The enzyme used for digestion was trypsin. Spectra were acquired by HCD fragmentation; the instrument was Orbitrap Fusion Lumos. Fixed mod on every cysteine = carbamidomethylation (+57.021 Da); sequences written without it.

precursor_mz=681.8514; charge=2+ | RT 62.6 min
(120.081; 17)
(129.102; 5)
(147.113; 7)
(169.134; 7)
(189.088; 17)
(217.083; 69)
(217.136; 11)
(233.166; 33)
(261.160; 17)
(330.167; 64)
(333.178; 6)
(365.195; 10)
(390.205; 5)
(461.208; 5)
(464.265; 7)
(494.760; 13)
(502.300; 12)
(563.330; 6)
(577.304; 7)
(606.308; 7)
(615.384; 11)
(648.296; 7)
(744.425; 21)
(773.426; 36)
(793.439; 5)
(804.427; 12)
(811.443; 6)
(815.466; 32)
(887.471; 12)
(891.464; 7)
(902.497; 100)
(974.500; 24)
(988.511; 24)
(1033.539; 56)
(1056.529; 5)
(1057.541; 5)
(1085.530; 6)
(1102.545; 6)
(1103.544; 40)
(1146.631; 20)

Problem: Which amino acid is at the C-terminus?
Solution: Lysine (K).

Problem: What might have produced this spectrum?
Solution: SELMSAEINQLK - secure

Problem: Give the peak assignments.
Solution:
  129.102 y1-H2O
  147.113 y1
  189.088 a2
  217.083 b2
  330.167 b3
  461.208 b4
  502.300 y4
  615.384 y5
  744.425 y6
  815.466 y7
  902.497 y8
  1033.539 y9
  1146.631 y10